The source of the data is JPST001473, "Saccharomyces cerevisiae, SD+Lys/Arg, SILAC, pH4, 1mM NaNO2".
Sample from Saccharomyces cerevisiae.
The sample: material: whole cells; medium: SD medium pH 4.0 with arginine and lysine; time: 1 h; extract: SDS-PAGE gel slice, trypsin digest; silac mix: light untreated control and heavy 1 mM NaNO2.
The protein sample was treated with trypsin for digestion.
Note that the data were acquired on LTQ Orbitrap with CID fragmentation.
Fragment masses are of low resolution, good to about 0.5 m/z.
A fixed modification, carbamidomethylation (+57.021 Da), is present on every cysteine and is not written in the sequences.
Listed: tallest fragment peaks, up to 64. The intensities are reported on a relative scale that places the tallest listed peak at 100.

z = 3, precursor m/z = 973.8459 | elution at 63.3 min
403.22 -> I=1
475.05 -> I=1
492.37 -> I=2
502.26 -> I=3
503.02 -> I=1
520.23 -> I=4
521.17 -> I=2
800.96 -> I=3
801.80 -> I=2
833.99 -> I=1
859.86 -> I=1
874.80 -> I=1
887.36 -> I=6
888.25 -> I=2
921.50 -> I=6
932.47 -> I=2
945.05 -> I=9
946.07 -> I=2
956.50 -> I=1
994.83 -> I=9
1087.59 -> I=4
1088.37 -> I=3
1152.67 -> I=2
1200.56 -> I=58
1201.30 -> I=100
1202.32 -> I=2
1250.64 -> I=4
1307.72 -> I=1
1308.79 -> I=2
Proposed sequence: SAFDVPEWVDPNVQNLVSK[+4.0251]VSINEPK[+4.0251] - high
Modified residues: a SILAC label on K19 and a SILAC label on K26 | Monoisotopic mass: 2918.5266 Da | Precursor mass error: -3.7 ppm | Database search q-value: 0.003 | From protein: Multifunctional protein URA2 (URA2, P07259) | Residues: 180-205 | Species: Saccharomyces cerevisiae | Neutral mass: 2918.516 Da | Residues whose order the peaks leave open: S1-A2, F3-D4, P6-E7, V9-D10, P11-K26
Peak assignments: {"887.36": "y16^2+", "994.83": "y18^2+ +VD", "1087.59": "y19^2+ +W", "1200.56": "y21^2+ +PE", "800.96": "y21^3+", "1250.64": "y22^2+ +V", "921.50": "y24^3+ +FD", "520.23": "b5", "932.47": "b8 +PEW", "502.26": "b5-18", "492.37": "a5", "945.05": "y17^2+ or y25^3+", "521.17": "b5 isotope"}